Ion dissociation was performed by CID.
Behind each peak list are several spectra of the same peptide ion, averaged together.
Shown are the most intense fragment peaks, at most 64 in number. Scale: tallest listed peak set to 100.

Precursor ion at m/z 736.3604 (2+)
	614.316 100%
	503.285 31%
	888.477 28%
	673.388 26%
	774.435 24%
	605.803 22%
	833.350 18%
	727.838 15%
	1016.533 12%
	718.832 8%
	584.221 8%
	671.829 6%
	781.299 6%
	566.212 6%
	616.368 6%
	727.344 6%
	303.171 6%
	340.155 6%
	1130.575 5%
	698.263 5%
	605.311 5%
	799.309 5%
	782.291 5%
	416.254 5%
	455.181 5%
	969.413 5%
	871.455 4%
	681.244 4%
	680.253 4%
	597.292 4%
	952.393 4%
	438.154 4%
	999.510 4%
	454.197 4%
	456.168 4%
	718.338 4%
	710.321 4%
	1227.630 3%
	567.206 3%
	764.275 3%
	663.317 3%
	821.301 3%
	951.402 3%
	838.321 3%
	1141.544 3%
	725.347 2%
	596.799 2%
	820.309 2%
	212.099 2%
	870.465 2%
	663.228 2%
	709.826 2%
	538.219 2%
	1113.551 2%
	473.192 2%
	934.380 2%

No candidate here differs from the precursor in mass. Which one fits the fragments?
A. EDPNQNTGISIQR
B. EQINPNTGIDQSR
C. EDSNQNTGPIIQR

A
Tally of matched b and y ions: 17 for A, 1 for B and 5 for C.

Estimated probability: 0.99
Explained peaks: 303.17 [y_2]; 416.25 [y_3]; 503.29 [y_4]; 616.37 [y_5]; 673.39 [y_6]; 774.44 [y_7]; 888.48 [y_8]; 1016.53 [y_9]; 1130.58 [y_10]; 1227.63 [y_11]; 614.32 [y_11++]; 671.83 [y_12++]; 456.17 [b_4]; 584.22 [b_5]; 698.26 [b_6]; 799.31 [b_7]; 969.41 [b_9]; 870.47 [y_8-H2O]; 871.46 [y_8-NH3]; 999.51 [y_9-NH3]; 1113.55 [y_10-NH3]; 605.31 [y_11-H2O++]; 605.80 [y_11-NH3++]; 663.32 [y_12-NH3++]; 438.15 [b_4-H2O]; 566.21 [b_5-H2O]; 680.25 [b_6-H2O]; 681.24 [b_6-NH3]; 781.30 [b_7-H2O]; 838.32 [b_8-H2O]; 951.40 [b_9-H2O]; 952.39 [b_9-NH3]; 727.34 [precursor-H2O++]; 727.84 [precursor-NH3++]; 212.10 [internal PN]; 340.16 [internal PNQ]; 454.20 [internal PNQN]; 455.18 [internal DPNQ]; 567.21 [b_5-H2O isotope]; 782.29 [b_7-H2O isotope]